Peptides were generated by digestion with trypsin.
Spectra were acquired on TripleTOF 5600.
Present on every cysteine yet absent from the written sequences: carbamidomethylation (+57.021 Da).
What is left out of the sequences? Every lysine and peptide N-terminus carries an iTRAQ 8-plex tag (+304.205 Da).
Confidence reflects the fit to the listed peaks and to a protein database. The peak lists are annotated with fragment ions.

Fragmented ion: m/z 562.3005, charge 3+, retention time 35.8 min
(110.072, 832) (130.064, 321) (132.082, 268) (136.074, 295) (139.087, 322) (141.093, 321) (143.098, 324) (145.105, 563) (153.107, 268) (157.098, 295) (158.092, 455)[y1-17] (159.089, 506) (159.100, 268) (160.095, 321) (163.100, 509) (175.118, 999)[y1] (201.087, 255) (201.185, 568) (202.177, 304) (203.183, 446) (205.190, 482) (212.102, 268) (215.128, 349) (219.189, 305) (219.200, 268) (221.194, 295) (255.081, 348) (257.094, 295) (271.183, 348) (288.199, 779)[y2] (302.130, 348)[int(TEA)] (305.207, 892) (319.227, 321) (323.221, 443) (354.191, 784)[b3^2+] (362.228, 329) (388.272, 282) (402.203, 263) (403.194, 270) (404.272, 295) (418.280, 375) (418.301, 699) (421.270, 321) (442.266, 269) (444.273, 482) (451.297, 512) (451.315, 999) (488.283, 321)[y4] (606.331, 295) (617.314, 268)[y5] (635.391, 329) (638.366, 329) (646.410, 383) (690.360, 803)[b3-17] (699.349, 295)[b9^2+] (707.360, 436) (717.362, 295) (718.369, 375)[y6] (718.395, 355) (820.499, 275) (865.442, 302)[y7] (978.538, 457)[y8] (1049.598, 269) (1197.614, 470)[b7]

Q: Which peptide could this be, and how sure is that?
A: RMDIFTEAELR
Confidence: 0.99
Close rivals: none

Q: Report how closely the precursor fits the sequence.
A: Expected m/z 562.3046; deviation -7.4 ppm.

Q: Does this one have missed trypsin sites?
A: The peptide has 1, after R1.

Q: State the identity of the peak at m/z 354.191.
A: Identity of m/z 354.191: b3^2+ - the first 3 residues (RMD), charge 2+.

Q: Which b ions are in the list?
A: b3, b7 and b9.